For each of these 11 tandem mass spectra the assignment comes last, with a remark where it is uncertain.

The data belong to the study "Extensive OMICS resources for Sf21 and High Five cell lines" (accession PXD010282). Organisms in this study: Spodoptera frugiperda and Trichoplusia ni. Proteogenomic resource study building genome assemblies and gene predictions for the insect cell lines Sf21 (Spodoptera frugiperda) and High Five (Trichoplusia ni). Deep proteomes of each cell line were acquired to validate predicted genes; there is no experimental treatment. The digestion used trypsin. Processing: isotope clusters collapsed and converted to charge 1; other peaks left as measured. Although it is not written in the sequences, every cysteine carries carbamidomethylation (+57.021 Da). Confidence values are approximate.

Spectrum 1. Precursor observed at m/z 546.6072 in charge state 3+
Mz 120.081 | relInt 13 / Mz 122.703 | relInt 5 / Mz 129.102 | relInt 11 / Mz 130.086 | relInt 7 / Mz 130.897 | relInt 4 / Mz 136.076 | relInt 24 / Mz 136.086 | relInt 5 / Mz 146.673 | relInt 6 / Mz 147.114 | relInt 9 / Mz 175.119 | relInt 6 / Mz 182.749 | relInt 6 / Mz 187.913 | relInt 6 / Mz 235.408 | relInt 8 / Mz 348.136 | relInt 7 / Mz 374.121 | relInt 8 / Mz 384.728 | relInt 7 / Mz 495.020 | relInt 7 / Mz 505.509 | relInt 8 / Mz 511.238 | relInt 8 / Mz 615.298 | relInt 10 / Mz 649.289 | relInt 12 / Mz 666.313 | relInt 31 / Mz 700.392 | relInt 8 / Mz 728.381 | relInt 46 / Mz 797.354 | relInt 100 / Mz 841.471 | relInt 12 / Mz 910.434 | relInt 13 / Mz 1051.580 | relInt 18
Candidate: LKDEELLMQN(+0.98)FEK
Posterior probability: 0.80
Alternatives: LKDEELLMQ(+0.98)NFEK (confidence 0.05)
Observed mass: 1636.800 Da
Assignments, assuming the first: 147.114: y1 +K; 666.313: y5; 797.354: y6 +M; 910.434: y7 +L; 615.298: b5; 728.381: b6 +L; 841.471: b7 +L; 129.102: y1-H2O; 130.086: y1-NH3; 649.289: y5-NH3; 700.392: a6; 374.121: int(DEE); 120.081: imm. F

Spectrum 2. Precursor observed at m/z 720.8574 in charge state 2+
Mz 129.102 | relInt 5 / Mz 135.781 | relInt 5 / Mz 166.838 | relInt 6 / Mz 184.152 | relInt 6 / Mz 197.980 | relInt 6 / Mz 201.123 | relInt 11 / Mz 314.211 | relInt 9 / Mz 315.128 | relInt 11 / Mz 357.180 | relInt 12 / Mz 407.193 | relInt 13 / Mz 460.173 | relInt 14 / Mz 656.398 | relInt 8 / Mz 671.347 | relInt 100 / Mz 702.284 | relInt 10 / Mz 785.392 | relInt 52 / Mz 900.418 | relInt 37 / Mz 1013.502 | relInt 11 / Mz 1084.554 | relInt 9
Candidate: INEALN(+0.98)NPPTSGGR
Posterior probability: 0.90
Alternatives: none in contention
Theoretical neutral mass: 1439.7005 Da
Share of listed intensity explained: 69%
Observed mass: 1439.700 Da
Assignments: 671.347: y7; 785.392: y8 +N; 900.418: y9 +N(+0.98); 1013.502: y10 +L; 357.180: b3 +INE; 315.128: int(NEA)

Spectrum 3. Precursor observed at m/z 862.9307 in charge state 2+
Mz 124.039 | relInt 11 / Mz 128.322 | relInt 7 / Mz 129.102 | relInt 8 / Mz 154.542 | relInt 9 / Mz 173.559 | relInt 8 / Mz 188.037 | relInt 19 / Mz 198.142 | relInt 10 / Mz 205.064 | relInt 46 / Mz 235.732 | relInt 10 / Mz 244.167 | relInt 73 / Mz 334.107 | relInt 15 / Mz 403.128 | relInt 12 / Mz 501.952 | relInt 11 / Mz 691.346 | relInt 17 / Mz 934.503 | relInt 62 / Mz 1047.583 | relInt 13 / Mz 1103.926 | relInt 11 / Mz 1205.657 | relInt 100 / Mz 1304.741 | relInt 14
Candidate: not identified
Observed mass: 1723.847 Da

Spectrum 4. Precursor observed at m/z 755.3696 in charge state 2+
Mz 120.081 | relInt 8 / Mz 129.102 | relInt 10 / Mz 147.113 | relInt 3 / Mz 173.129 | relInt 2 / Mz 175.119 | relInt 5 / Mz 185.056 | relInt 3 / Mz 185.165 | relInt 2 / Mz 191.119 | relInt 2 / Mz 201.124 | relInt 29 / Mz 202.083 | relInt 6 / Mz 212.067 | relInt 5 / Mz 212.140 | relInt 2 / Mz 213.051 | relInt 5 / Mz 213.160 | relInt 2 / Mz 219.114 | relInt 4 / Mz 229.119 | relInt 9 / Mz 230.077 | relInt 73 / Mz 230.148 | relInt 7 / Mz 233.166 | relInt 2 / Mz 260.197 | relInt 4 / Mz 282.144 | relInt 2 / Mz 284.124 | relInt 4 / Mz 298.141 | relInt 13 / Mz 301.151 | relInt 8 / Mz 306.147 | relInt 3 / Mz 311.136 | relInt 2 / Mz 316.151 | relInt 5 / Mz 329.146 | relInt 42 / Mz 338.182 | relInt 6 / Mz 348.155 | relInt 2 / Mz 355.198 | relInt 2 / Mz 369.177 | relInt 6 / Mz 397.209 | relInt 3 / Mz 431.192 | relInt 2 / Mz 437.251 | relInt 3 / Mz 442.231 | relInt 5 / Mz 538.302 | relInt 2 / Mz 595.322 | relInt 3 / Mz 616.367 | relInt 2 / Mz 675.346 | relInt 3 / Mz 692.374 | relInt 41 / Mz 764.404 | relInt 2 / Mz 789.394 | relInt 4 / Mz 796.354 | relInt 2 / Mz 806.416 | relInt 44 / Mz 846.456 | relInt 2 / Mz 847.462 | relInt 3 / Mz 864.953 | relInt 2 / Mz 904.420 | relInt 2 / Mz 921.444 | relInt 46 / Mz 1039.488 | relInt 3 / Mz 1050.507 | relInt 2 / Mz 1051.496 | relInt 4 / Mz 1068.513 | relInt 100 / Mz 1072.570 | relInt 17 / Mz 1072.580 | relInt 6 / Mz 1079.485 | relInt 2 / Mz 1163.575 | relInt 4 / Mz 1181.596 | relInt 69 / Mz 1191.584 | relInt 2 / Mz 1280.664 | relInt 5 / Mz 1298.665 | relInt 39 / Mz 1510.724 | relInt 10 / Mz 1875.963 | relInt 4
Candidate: N(+0.98)NVLFDNPGTVYR
Posterior probability: 0.55
Alternatives: NN(+0.98)VLFDNPGTVYR (confidence 0.40)
Observed mass: 1508.725 Da
Assignments, assuming the first: 175.119: y1 +R; 338.182: y2 +Y; 437.251: y3 +V; 538.302: y4 +T; 595.322: y5 +G; 692.374: y6 +P; 806.416: y7 +N; 921.444: y8 +D; 1068.513: y9 +F; 1181.596: y10 +L; 1280.664: y11 +V; 230.077: b2 +N(+0.98)N; 329.146: b3 +V; 442.231: b4 +L; 675.346: y6-NH3; 789.394: y7-NH3; 904.420: y8-NH3; 1050.507: y9-H2O; 1163.575: y10-H2O; 212.067: b2-H2O; 213.051: b2-NH3; 311.136: b3-H2O; 202.083: a2; 301.151: a3; 173.129: int(TV-CO); 185.165: int(VL-CO); 201.124: int(TV); 213.160: int(VL); 355.198: int(PGTV); 120.081: imm. F

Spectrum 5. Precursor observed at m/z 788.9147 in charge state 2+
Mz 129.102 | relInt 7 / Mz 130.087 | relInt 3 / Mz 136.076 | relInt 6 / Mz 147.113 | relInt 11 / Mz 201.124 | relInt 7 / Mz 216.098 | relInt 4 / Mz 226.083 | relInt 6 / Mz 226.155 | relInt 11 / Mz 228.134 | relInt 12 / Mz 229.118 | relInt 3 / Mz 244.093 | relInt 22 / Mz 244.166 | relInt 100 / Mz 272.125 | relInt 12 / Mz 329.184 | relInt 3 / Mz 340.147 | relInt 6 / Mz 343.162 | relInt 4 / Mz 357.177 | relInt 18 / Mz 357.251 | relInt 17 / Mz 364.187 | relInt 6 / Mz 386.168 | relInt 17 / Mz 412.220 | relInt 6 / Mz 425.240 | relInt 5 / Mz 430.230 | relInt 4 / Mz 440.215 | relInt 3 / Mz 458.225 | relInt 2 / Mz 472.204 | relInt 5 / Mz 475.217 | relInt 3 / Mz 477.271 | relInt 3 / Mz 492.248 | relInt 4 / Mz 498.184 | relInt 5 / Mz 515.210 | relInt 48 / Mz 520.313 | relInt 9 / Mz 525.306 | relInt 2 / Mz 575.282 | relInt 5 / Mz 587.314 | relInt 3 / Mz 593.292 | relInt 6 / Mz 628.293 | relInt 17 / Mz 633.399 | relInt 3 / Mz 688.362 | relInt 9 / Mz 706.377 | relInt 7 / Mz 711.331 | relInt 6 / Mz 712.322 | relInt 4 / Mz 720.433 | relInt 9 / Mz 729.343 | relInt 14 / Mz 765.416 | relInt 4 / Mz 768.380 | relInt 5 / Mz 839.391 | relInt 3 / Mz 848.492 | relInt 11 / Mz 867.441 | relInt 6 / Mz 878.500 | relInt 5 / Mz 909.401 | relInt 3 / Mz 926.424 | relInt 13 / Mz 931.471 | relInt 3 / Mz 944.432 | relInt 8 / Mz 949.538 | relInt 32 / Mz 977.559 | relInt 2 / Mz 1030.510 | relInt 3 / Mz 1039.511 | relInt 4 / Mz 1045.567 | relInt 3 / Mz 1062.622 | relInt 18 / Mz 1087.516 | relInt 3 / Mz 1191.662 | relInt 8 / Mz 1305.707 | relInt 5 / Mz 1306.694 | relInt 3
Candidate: (+43.01)-DINELTQSIYIPK
Posterior probability: 0.90
Alternatives: none in contention
Theoretical neutral mass: 1575.8144 Da
Share of listed intensity explained: 82%
Observed mass: 1575.815 Da
Assignments: 147.113: y1 +K; 244.166: y2 +P; 357.251: y3 +I; 520.313: y4 +Y; 633.399: y5 +I; 720.433: y6 +S; 848.492: y7 +Q; 949.538: y8 +T; 1062.622: y9 +L; 1191.662: y10 +E; 1305.707: y11 +N; 272.125: b2 +(+43.01)-DI; 386.168: b3 +N; 515.210: b4 +E; 628.293: b5 +L; 729.343: b6 +T; 944.432: b8 +QS; 129.102: y1-H2O; 130.087: y1-NH3; 226.155: y2-H2O; 498.184: b4-NH3; 711.331: b6-H2O; 712.322: b6-NH3; 839.391: b7-H2O; 926.424: b8-H2O; 1039.511: b9-H2O; 201.124: int(SI); 216.098: int(QS); 226.083: int(NE-H2O); 228.134: int(IN); 244.093: int(NE); 329.184: int(QSI); 357.177: int(INE); 364.187: int(SIY); 430.230: int(LTQS); 458.225: int(NELT); 477.271: int(SIYI); 492.248: int(QSIY); 136.076: imm. Y

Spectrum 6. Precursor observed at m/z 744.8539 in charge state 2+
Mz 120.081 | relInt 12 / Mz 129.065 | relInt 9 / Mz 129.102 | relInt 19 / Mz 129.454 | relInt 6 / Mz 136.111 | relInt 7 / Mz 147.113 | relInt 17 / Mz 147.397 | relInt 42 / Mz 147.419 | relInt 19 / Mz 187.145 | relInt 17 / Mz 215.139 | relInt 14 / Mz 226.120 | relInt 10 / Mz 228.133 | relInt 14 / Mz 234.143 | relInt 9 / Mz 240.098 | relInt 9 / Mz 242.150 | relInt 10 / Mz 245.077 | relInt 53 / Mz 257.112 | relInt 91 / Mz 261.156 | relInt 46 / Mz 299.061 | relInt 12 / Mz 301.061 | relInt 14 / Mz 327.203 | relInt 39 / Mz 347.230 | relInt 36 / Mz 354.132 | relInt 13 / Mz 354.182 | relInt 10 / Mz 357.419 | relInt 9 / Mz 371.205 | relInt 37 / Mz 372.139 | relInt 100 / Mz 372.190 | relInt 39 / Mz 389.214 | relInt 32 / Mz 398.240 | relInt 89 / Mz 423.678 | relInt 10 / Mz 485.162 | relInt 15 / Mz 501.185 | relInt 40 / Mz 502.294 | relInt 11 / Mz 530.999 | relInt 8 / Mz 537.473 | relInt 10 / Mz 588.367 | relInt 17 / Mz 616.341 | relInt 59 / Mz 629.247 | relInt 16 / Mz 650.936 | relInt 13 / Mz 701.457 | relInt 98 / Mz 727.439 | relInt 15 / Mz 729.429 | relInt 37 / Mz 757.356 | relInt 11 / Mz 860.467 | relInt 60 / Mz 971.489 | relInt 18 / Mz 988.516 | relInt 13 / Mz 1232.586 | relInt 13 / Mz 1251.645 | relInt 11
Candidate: (+27.99)-EVDEQMLNIQNK
Posterior probability: 0.90
Alternatives: none in contention
Theoretical neutral mass: 1487.6926 Da
Share of listed intensity explained: 56%
Observed mass: 1487.693 Da
Assignments: 147.113: y1 +K; 261.156: y2 +N; 389.214: y3 +Q; 502.294: y4 +I; 616.341: y5 +N; 729.429: y6 +L; 860.467: y7 +M; 988.516: y8 +Q; 1232.586: y10 +DE; 257.112: b2 +(+27.99)-EV; 372.139: b3 +D; 501.185: b4 +E; 629.247: b5 +Q; 129.102: y1-H2O; 371.205: y3-H2O; 372.190: y3-NH3; 971.489: y8-NH3; 354.132: b3-H2O; 228.133: int(LN); 242.150: int(IQ); 245.077: int(DE)

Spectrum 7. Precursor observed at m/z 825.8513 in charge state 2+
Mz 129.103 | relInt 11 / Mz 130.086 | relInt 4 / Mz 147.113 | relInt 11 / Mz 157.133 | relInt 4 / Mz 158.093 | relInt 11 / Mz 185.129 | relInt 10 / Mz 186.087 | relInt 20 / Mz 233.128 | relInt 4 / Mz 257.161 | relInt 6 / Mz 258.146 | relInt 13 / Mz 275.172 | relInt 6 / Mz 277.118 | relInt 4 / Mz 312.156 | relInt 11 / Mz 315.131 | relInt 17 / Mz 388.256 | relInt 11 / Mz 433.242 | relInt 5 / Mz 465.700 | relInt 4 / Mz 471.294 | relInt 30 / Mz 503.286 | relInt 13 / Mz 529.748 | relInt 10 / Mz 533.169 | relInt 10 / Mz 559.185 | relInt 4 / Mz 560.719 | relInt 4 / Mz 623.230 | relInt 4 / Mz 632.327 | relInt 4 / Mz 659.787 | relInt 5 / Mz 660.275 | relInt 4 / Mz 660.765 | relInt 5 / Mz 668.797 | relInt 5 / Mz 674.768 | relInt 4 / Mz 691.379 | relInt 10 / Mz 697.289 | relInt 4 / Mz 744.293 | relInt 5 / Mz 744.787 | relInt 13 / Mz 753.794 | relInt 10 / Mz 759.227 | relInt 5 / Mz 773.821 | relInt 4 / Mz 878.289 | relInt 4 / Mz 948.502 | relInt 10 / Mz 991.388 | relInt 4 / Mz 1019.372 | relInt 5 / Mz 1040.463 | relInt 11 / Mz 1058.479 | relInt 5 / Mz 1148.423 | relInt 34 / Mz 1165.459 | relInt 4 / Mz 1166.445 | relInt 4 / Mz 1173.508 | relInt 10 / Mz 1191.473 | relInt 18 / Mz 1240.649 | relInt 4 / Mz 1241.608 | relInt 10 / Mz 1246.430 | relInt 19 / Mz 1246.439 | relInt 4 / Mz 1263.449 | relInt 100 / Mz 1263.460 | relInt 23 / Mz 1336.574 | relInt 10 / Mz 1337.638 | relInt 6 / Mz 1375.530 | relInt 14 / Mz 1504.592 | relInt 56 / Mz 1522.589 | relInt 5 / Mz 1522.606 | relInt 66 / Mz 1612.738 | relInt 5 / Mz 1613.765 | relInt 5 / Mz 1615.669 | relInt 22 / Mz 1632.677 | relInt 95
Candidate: unidentified
Observed mass: 1649.688 Da

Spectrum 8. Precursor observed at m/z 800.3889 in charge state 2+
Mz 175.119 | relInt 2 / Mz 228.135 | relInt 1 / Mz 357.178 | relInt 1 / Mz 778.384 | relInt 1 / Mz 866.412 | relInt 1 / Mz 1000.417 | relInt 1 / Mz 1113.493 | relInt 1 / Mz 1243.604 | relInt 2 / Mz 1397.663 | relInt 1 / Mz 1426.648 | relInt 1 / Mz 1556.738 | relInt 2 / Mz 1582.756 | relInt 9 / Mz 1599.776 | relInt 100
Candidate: LNELLETSNFQNR and a sodium ion in place of a proton (+21.982 Da), position not fixed by the fragments
Posterior probability: 0.40
Alternatives: none in contention
Observed mass: 1598.763 Da
Assignments: 175.119: y1 +R; 866.412: y7; 1243.604: y10 +LLE(+21.98); 228.135: b2 +LN; 357.178: b3 +E; 1000.417: y8-NH3; 1113.493: y9-NH3; 1599.776: parent

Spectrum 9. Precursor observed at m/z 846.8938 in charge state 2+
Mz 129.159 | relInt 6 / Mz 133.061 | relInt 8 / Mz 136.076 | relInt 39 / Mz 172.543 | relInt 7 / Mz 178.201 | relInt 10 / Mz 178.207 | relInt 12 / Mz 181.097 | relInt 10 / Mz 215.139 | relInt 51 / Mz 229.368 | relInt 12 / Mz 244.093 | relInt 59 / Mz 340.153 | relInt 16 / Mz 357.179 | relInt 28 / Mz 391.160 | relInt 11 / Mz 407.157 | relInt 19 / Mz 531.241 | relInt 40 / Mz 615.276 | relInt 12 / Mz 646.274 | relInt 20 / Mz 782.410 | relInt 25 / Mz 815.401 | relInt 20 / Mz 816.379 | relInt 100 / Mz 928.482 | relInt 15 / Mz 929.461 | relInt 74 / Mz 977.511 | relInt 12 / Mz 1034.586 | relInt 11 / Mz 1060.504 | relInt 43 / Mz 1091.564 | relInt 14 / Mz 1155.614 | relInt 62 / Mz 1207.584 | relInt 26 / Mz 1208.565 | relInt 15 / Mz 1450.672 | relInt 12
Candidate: EIDQFMLGLDGTEN(-17.03)K
Posterior probability: 0.70
Alternatives: none in contention
Observed mass: 1691.773 Da
Assignments: 531.241: y5; 646.274: y6 +D; 816.379: y8 +GL; 929.461: y9 +L; 1060.504: y10 +M; 1207.584: y11 +F; 1450.672: y13 +DQ; 340.153: b3-H2O; 615.276: b5-H2O; 215.139: a2; 244.093: int(DQ); 357.179: int(IDQ)

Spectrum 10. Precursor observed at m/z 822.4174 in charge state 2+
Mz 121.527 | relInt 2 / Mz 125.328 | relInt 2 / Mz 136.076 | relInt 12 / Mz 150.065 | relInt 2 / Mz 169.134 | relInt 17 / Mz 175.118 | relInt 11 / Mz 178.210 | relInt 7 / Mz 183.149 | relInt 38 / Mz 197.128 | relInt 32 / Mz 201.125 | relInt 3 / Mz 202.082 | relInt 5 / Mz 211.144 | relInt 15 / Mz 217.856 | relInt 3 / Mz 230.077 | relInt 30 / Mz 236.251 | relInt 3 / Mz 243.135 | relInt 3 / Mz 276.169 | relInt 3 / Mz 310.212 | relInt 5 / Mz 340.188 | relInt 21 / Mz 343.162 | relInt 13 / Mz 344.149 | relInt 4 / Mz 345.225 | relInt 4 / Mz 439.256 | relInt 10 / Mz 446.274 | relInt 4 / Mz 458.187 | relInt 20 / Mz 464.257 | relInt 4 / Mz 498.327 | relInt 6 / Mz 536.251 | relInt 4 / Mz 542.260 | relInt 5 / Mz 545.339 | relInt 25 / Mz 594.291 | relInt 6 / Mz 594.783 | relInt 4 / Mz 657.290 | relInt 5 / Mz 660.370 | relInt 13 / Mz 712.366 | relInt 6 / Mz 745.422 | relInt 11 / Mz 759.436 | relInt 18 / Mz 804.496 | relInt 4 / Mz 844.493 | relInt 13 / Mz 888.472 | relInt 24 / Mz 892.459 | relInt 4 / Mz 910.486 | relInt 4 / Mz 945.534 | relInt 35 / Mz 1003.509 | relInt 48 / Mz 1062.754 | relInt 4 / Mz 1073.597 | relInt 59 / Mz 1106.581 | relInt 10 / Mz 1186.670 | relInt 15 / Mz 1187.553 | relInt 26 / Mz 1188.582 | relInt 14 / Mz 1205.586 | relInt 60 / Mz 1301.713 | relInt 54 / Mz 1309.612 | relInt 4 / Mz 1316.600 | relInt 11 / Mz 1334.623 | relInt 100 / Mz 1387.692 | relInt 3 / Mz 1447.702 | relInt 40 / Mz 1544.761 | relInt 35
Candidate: VPIEW(+15.99)DEVDVTAVR
Posterior probability: 0.90
Alternatives: none in contention
Theoretical neutral mass: 1642.8203 Da
Share of listed intensity explained: 62%
Observed mass: 1642.820 Da
Assignments: 175.118: y1 +R; 345.225: y3 +AV; 446.274: y4 +T; 545.339: y5 +V; 660.370: y6 +D; 759.436: y7 +V; 888.472: y8 +E; 1003.509: y9 +D; 1205.586: y10 +W(+15.99); 1334.623: y11 +E; 1447.702: y12 +I; 1544.761: y13 +P; 197.128: b2 +VP; 310.212: b3 +I; 439.256: b4 +E; 1187.553: y10-H2O; 594.291: y10-H2O++; 594.783: y10-NH3++; 1316.600: y11-H2O; 169.134: a2; 183.149: int(PI-CO); 201.125: int(VT); 211.144: int(PI); 243.135: int(IE); 340.188: int(PIE); 542.260: int(PIEW(+15.99)); 657.290: int(PIEW(+15.99)D)

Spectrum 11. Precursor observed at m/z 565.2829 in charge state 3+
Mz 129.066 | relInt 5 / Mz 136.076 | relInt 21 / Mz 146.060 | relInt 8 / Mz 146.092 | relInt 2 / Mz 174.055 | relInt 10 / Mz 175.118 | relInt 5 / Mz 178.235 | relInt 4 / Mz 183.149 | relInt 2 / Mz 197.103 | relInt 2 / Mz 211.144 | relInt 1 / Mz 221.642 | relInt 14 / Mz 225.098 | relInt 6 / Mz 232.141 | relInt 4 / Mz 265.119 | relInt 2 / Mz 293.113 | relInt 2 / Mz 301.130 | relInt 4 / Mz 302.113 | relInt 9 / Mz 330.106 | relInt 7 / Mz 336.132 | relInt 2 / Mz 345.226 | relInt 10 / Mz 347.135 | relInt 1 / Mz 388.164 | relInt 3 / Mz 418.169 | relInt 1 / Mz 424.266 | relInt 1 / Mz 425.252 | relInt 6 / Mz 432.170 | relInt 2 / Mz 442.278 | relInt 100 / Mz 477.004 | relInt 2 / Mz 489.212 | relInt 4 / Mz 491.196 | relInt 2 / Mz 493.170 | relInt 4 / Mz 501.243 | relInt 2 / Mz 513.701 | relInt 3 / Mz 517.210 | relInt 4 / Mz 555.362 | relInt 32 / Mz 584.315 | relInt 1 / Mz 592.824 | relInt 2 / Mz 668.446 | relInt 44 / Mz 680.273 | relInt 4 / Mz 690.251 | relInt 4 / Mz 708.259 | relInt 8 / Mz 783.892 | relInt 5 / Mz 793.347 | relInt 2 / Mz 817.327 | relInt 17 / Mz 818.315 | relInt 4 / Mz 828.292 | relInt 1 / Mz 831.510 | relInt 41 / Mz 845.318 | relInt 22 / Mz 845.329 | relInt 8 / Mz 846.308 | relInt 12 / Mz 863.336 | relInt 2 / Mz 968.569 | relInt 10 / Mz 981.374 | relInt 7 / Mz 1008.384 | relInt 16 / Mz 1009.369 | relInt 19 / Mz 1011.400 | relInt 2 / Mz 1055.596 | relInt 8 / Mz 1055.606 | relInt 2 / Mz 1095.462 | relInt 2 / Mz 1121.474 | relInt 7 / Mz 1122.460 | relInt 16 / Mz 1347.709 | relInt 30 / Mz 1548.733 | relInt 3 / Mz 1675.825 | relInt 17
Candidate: QW(+31.99)YESHYLLPLGR
Posterior probability: 0.90
Alternatives: none in contention
Theoretical neutral mass: 1692.8260 Da
Share of listed intensity explained: 79%
Observed mass: 1692.827 Da
Assignments: 175.118: y1 +R; 232.141: y2 +G; 345.226: y3 +L; 442.278: y4 +P; 221.642: y4++; 555.362: y5 +L; 668.446: y6 +L; 831.510: y7 +Y; 968.569: y8 +H; 1055.596: y9 +S; 592.824: y10++ +E; 1347.709: y11 +Y; 347.135: b2 +QW(+31.99); 863.336: b6; 432.170: b6++; 513.701: b7++ +Y; 424.266: y4-H2O; 425.252: y4-NH3; 584.315: y10-NH3++; 330.106: b2-NH3; 493.170: b3-NH3; 708.259: b5-H2O; 845.318: b6-H2O; 846.308: b6-NH3; 1008.384: b7-H2O; 1009.369: b7-NH3; 1121.474: b8-H2O; 1122.460: b8-NH3; 183.149: int(LP-CO); 197.103: int(SH-CO); 211.144: int(LP); 225.098: int(SH); 265.119: int(YE-CO); 293.113: int(YE); 301.130: int(HY); 388.164: int(SHY); 501.243: int(SHYL); 136.076: imm. Y